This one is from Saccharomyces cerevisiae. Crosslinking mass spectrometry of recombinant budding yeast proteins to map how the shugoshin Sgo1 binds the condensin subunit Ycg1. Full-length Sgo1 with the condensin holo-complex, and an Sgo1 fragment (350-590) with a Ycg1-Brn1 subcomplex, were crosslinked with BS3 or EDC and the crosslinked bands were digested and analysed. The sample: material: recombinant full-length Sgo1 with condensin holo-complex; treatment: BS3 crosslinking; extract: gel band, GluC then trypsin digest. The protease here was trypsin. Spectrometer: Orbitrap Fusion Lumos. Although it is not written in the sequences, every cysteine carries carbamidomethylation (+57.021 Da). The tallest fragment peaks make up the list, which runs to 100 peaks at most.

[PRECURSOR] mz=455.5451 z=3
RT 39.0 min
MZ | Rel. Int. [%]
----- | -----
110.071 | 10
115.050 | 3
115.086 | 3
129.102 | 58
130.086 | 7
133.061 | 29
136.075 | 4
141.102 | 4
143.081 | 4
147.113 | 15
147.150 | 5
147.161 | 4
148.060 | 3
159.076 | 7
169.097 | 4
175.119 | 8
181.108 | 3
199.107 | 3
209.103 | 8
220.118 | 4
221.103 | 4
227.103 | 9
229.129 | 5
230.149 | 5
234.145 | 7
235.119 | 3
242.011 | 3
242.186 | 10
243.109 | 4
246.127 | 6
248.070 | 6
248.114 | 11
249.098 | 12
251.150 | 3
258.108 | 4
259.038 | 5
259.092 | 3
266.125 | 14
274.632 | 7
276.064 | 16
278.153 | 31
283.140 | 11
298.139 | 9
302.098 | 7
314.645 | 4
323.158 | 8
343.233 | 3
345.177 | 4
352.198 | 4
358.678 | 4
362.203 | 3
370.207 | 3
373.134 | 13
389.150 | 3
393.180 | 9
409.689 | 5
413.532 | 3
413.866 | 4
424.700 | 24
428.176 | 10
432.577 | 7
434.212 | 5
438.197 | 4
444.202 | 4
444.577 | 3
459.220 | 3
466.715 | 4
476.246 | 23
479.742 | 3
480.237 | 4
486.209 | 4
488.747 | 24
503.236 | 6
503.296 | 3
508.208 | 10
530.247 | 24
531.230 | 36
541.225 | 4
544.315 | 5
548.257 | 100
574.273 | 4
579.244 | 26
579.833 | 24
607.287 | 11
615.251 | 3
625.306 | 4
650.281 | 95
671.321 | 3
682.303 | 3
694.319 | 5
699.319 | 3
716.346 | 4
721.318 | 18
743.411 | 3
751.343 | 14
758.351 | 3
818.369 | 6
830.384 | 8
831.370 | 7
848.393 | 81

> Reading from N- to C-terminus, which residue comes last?
Lysine, K.

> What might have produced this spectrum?
1) DCIKPGSMNQSK [90%]

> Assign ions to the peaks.
y1 at 147.11, y2 at 234.15, y3 at 362.20, y4 at 476.25, y5 at 607.29, y6 at 694.32, y7 at 751.34, y8 at 848.39, y8++ at 424.70, y9++ at 488.75, y11++ at 625.31, b2 at 276.06, b3 at 389.15, b6 at 671.32, b7 at 758.35, y1-H2O at 129.10, y1-NH3 at 130.09, y3-NH3 at 345.18, y4-NH3 at 459.22, y8-H2O at 830.38, y8-NH3 at 831.37, y9-H2O++ at 479.74, y9-NH3++ at 480.24, a2 at 248.07, int. KPGS at 370.21, int. PGSMNQ at 615.25
Probably co-isolated: QHPANPAAADDMK/3 at m/z 455.88, with b2 at 266.13, y2 at 278.15, y3 at 393.18, b4 at 434.21, y4 at 508.21, b5 at 548.26, y5 at 579.24, y6 at 650.28, b7 at 716.35, y7 at 721.32, y8 at 818.37